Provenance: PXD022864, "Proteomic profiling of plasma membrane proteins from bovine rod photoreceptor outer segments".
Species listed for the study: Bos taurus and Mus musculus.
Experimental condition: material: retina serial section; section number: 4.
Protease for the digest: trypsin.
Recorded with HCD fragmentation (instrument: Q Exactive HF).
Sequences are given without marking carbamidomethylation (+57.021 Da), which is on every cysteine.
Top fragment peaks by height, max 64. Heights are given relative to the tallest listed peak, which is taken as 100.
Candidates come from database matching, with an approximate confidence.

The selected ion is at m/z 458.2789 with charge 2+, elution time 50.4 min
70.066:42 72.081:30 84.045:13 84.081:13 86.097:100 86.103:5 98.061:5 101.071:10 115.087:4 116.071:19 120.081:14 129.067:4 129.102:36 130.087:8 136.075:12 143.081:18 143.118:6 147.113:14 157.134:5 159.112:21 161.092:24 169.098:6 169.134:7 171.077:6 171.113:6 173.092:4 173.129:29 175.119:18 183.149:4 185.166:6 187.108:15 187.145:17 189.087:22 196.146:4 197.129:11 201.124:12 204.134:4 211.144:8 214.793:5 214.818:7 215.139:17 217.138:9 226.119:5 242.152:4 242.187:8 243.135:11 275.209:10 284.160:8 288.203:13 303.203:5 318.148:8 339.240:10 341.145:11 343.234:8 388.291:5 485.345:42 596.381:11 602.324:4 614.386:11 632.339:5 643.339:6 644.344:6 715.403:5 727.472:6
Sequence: STLEPLKK
Probability correct: 0.50
Competing matches: STIEPLKK (0.50)
Mass alone cannot separate the I and L versions.
Measured neutral mass: 914.543 Da
Identified fragments under the best match: [(147.113, "y1+"), (275.209, "y2+"), (388.291, "y3+"), (485.345, "y4+"), (614.386, "y5+"), (727.472, "y6+"), (189.087, "b2+"), (129.102, "y1-H2O+"), (130.087, "y1-NH3+"), (596.381, "y5-H2O+"), (171.077, "b2-H2O+"), (284.160, "b3-H2O+"), (161.092, "a2+"), (339.240, "int. PLK"), (70.066, "imm(P)"), (84.045, "imm(E-H2O)"), (84.081, "imm(K-NH3)"), (86.097, "imm(L/I)")]